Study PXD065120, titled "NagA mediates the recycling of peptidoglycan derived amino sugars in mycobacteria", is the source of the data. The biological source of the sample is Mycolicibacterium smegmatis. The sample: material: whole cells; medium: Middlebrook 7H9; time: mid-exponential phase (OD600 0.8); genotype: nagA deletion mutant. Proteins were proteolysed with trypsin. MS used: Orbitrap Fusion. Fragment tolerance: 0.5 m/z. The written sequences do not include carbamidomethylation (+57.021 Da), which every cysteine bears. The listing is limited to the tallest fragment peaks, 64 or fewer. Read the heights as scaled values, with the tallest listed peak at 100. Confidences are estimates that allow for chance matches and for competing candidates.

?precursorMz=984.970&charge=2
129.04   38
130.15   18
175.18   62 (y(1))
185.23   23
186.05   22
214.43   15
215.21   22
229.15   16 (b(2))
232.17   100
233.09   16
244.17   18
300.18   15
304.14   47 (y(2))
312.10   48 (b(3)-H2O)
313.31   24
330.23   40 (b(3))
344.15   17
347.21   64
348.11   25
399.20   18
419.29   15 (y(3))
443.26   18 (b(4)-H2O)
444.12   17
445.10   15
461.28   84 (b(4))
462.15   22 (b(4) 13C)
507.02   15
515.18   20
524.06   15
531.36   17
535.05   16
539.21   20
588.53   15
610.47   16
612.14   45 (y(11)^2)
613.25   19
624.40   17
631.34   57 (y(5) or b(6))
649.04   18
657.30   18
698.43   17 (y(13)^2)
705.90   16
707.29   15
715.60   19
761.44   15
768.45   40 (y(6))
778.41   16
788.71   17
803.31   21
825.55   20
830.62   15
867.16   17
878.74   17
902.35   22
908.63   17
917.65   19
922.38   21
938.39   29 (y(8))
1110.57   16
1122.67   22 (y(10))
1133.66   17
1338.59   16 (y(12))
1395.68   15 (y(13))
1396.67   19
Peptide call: VETMLGDTAIAVHPDDER
How sure: 0.99
Elemental formula: C82H133N23O31S
Bonds covered: 12 of 17
Organism: Mycolicibacterium smegmatis
Measured neutral mass: 1967.925 Da
Order taken from the database: V1-E2, A9-I10, A11-V12, H13-D15